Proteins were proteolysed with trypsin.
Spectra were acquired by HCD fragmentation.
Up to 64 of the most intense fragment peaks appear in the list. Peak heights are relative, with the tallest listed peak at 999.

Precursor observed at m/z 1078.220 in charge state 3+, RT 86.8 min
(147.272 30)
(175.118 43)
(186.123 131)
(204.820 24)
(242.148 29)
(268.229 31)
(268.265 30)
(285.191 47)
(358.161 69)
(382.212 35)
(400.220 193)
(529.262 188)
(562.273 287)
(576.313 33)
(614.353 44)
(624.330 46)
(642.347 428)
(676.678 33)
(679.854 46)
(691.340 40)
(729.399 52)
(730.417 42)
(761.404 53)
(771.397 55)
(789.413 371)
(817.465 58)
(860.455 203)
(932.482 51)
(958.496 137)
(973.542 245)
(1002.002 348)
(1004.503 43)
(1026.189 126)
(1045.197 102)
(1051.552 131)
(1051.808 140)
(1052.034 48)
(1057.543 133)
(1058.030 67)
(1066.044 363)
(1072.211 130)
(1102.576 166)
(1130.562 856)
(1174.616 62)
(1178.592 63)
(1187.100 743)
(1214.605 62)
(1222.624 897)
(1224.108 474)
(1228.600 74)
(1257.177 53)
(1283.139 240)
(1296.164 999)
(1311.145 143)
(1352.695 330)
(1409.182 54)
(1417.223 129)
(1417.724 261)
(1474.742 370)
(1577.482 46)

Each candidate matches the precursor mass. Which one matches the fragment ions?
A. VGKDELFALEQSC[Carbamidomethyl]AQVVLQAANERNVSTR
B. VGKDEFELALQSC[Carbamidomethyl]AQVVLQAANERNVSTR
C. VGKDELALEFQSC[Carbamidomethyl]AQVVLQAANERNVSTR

(A)
Series b and y, matched ions: 22 for A, 14 for B and 16 for C.

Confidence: very high, 99%
Identified fragments: y1+ at 175.118 | internal GK at 186.123 | internal LQ at 242.148 | b3+ at 285.191 | internal DEL at 358.161 | b4-H2O+ at 382.212 | b4+ at 400.220 | b5+ at 529.262 | y5+ at 576.313 | a6+ at 614.353 | b6-H2O+ at 624.330 | b6+ at 642.347 | y12++ at 679.854 | y13++ at 729.399 | b7-H2O+ at 771.397 | b7+ at 789.413 | b8+ at 860.455 | y17++ at 958.496 | b9+ at 973.542 | y18++ at 1002.002 | y27+++ at 1026.189 | y28+++ at 1045.197 | y19-NH3++ at 1057.543 | y19++ at 1066.044 | prec-H2O+++ at 1072.211 | b10+ at 1102.576 | y20++ at 1130.562 | y21-NH3++ at 1178.592 | y21++ at 1187.100 | y22++ at 1222.624 | y11-NH3+ at 1228.600 | y23++ at 1296.164 | y24++ at 1352.695 | y25++ at 1417.223 | y25++ iso1 at 1417.724 | y26++ at 1474.742